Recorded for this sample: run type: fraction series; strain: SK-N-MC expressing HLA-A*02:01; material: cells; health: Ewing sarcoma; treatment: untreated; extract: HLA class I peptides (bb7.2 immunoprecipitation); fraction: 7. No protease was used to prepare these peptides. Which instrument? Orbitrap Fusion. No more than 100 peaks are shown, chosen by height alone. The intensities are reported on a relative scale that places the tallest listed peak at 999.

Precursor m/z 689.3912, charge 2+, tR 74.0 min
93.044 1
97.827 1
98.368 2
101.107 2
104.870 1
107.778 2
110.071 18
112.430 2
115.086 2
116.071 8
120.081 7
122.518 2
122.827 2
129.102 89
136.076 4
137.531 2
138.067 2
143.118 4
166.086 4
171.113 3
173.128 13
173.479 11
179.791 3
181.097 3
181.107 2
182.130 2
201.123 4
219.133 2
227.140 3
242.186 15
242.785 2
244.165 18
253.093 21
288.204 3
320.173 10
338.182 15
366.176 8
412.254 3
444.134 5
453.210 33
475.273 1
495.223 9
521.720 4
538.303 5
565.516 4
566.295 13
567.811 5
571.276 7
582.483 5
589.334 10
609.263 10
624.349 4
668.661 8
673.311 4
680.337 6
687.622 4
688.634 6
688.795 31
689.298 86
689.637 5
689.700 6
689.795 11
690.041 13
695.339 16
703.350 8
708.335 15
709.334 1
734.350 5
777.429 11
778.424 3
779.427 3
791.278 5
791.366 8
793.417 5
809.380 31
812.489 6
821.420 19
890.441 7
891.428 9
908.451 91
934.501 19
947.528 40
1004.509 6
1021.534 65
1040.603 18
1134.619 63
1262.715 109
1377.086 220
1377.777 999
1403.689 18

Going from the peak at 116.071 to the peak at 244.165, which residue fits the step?
The step is 128.094; lysine (K) has residue mass 128.095 and matches it.

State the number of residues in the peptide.
Residues: 12.

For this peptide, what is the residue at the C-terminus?
It is proline (P).

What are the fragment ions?
116.071 y1 | 244.165 y2 | 812.489 y7 | 1040.603 y9 | 589.334 y10++ | 201.123 b2 | 338.182 b3 | 453.210 b4 | 566.295 b5 | 695.339 b6 | 809.380 b7 | 908.451 b8 | 1021.534 b9 | 1134.619 b10 | 567.811 b10++ | 1262.715 b11 | 227.140 y2-NH3 | 320.173 b3-H2O | 791.366 b7-H2O | 890.441 b8-H2O | 891.428 b8-NH3 | 1004.509 b9-NH3 | 173.128 a2 | 538.303 a5 | 1377.777 precursor | 366.176 int. IHD | 495.223 int. HDIE | 101.107 immonium K | 110.071 immonium H

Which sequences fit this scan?
1. SIHDIENVLLKP (0.99)

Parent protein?
Calcitonin gene-related peptide type 1 receptor (CALCRL, Q16602), residues 445 to 456.

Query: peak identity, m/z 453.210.
m/z 453.210 is b4: the first 4 residues (SIHD), charge 1+.